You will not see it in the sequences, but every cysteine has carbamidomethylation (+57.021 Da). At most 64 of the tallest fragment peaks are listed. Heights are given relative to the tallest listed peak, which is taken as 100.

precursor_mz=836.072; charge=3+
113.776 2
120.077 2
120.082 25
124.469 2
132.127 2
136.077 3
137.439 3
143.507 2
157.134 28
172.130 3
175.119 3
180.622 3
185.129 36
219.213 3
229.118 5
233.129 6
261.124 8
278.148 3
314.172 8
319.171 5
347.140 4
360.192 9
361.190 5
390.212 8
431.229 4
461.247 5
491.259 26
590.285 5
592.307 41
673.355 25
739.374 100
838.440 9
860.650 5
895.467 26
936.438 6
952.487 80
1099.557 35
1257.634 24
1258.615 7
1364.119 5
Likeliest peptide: ALEPYVTEM[+15.9949]AQGTFGGVFTTAGSR
Certainty: near certain, 99%
PTMs: oxidation on M9 | Protein's organism: Homo sapiens | Measured neutral mass: 2505.194 Da
Peak assignments: 120.082: immonium F | 136.077: immonium Y | 157.134: a2 | 175.119: y1 | 185.129: b2 | 233.129: internal PY-28 | 261.124: internal PY | 314.172: b3 | 319.171: y3 | 347.140: internal M[+15.9949]AQ | 360.192: internal PYV | 361.190: y7-18^2+ | 390.212: y4 | 491.259: y5 | 590.285: internal PYVTE | 592.307: y6 | 673.355: b6 | 739.374: y7 | 838.440: y8 | 895.467: y9 | 952.487: y10 | 1099.557: y11 | 1257.634: y13

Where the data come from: Source organism: Homo sapiens. The digesting enzyme was trypsin. Fragmentation method: HCD.